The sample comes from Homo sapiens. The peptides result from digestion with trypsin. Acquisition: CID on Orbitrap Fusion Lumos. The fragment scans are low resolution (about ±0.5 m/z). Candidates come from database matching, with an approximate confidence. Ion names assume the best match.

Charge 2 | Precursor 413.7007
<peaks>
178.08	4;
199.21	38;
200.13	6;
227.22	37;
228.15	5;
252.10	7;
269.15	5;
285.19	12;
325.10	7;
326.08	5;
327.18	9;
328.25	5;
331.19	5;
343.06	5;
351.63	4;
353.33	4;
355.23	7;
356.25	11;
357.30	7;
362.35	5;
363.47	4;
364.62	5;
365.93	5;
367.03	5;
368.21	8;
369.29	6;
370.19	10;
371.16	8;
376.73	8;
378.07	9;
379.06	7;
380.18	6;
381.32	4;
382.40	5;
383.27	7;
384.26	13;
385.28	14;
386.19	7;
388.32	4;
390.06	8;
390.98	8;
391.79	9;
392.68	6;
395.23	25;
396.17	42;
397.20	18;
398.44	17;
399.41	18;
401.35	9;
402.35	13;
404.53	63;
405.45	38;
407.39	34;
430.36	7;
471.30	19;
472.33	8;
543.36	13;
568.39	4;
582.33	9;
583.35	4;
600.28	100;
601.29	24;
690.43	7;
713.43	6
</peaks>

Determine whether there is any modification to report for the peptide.
No, none.

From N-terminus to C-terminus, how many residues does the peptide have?
It contains 7 residues.

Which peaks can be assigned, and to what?
600.28	y5
404.53	p-18^2+
396.17	y3-18
199.21	a2
227.22	b2
395.23	b4-18
601.29	y5 13C
471.30	y4
385.28	a4
285.19	y2
356.25	b3
713.43	y6

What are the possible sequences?
1. LLEGEEH | good, 85%
2. something unlisted | speculative, 15%

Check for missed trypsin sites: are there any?
No missed sites.

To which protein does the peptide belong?
Keratin, type II cuticular Hb2 (KRT82, Q9NSB4), residues 423 to 429 (shared; other genes: 1).